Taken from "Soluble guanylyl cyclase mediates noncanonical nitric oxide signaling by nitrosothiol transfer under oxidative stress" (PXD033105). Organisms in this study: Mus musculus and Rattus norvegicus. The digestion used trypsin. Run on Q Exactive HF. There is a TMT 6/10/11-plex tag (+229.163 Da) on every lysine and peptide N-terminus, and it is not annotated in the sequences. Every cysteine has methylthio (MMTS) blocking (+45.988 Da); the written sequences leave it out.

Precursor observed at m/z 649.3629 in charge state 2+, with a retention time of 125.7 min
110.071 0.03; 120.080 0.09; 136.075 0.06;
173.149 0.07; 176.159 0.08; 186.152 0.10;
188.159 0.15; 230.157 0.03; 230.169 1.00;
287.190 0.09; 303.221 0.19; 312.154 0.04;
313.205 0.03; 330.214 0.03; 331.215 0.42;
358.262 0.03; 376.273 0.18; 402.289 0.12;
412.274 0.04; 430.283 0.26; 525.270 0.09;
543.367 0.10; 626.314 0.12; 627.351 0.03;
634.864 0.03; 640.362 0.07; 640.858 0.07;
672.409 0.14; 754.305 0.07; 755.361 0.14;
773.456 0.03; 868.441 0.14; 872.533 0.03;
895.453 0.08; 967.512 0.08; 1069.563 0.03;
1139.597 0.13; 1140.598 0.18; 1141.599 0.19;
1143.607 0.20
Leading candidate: TVIETCK
Certainty: high, 99%
Could also be: nothing close
PTMs: only the fixed ones
Formula: C50[13C]8H102N10[15N]2O16S2
Precursor error: -5.8 ppm
Cleavages seen: 6 of 6
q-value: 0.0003
From protein: Sterol-4-alpha-carboxylate 3-dehydrogenase, decarboxylating (Nsdhl, Q5PPL3)
Protein's organism: Rattus norvegicus
Order not fixed by the main ion series: none
Annotation: 230.169: intact tag, 303.221: a1, 331.215: b1, 358.262: y1-H2O, 376.273: y1, 402.289: a2, 412.274: b2-H2O, 430.283: b2, 525.270: y2, 543.367: b3, 626.314: y3, 640.362: precursor-H2O++, 640.858: precursor-H2O++ 13C, 672.409: b4, 755.361: y4, 773.456: b5, 868.441: y5, 967.512: y6